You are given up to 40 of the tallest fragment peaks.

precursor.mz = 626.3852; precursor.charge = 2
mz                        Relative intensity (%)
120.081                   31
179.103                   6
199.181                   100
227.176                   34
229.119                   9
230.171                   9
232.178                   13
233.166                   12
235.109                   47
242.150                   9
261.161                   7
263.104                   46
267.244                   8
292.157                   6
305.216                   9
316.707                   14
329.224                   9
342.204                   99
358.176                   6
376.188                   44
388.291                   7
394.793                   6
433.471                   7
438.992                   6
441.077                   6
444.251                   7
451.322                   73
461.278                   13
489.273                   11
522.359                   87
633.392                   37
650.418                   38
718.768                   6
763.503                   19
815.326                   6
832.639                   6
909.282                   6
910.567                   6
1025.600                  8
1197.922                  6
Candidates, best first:
  LIDFLQAK[TMTpro]: 99%
Modified residues: a TMTpro tag on K8 | Molecular formula: C53[13C]7H99N11[15N]2O15 | Calculated monoisotopic mass: 1250.7559 Da | Explained intensity: 84% | Cleavages seen: 6 of 7 | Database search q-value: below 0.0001 | Observed mass: 1250.756 Da
Fragment assignments: 199.181 [a2], 342.204 [b3], 522.359 [y2], 451.322 [y1], 235.109 [int(DF-CO)], 263.104 [int(DF)], 376.188 [int(IDF)], 650.418 [y3], 633.392 [y3-NH3], 227.176 [b2], 120.081 [imm F], 763.503 [y4], 461.278 [a4], 233.166 [int(FL-CO)], 489.273 [b4], 305.216 [intact tag], 242.150 [int(LQ)], 229.119 [int(ID)], 1025.600 [y6], 261.161 [int(FL)], 910.567 [y5]

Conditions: Source organism: Mus musculus. Recorded for this sample: strain: Ts65Dn x B6C3F1 offspring; material: cerebral cortex synaptic fraction; extract: Triton-insoluble synaptic fraction. Digestion of the proteins employed trypsin. The mass spectrometer used for acquisition was Orbitrap Fusion.